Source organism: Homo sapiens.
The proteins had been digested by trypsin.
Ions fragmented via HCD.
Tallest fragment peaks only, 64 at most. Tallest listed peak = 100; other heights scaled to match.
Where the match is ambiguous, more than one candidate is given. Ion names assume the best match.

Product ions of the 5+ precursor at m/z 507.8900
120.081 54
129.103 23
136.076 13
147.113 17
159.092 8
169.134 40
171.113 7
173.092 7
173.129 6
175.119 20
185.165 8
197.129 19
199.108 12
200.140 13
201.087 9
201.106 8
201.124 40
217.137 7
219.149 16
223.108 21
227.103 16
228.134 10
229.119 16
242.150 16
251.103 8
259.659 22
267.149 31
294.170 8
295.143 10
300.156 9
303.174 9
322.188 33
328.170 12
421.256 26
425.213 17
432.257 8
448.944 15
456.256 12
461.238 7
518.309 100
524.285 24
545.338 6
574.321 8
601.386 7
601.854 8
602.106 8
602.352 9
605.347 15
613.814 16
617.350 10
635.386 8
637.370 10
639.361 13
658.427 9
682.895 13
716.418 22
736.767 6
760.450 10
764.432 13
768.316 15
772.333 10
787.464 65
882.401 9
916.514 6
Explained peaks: 175.119: y1 +R | 322.188: y2 +F | 421.256: y3 +V | 518.309: y4 +P | 259.659: y4++ | 605.347: y5 +S | 303.174: y5++ | 682.895: y11++ | 736.767: y18+++ | 328.170: b3 +MPV | 456.256: b8++ | 294.170: y5-H2O++ | 716.418: y6-NH3 | 201.106: a2 | 120.081: imm. F
Candidates:
  MPVGKREIFITFRVQKSPVFR | 90%
PTMs: none; Error: -6.8 ppm; Explained intensity: 34%; Bonds covered: 8 of 20; From protein: DnaJ homolog subfamily A member 3, mitochondrial (DNAJA3, Q96EY1); Residues the ladder does not order: M1-V3, G4-I8, F9-I10, T11-K16